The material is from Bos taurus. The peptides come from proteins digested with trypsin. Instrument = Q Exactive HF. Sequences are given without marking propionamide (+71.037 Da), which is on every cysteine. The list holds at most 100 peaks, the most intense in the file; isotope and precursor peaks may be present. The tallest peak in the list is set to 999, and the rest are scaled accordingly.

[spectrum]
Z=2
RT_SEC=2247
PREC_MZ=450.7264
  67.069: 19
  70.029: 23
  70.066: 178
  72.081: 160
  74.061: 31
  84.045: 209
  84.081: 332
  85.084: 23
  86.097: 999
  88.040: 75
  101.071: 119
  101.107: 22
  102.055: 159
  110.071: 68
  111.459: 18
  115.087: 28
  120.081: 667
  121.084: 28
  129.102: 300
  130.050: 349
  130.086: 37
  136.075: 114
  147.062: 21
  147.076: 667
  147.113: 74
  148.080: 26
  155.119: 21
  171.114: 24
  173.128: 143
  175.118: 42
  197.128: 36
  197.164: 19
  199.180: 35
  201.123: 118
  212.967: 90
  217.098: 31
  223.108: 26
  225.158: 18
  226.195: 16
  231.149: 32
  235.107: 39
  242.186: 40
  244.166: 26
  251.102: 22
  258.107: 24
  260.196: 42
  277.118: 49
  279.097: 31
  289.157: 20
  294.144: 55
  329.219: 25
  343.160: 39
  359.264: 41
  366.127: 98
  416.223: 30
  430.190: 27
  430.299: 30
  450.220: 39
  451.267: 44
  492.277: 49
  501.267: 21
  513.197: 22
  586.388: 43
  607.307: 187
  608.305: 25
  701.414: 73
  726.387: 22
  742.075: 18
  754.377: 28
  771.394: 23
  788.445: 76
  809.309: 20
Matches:
  KLSYDFQ: firm
Modified residues: none | Calculated mass: 899.4389 Da | Intensity explained: 64% | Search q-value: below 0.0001 | Taxon: Bos taurus | Residues whose order the peaks leave open: K1-L2
Marked peaks: 84.05 -> imm. Q-17, 84.08 -> imm. K-17, 85.08 -> imm. K-17 13C, 86.10 -> imm. L/I, 88.04 -> imm. D, 101.07 -> imm. Q, 101.11 -> a1, 120.08 -> imm. F, 121.08 -> imm. F 13C, 130.05 -> y1-17, 136.08 -> imm. Y, 147.08 -> y1, 148.08 -> y1 13C, 223.11 -> internal-SY-28, 225.16 -> b2-17, 242.19 -> b2, 251.10 -> internal-SY, 277.12 -> y2-17, 279.10 -> internal-YD, 294.14 -> y2, 329.22 -> b3, 366.13 -> internal-SYD, 492.28 -> b4, 513.20 -> internal-SYDF, 607.31 -> b5, 608.31 -> b5 13C, 754.38 -> b6
Looks chimeric with: LSDGVAVLK, 2+, precursor 451.27. Ions: 147.11 -> y1, 201.12 -> b2, 260.20 -> y2, 359.26 -> y3, 430.30 -> y4, 586.39 -> y6, 701.41 -> y7, 788.45 -> y8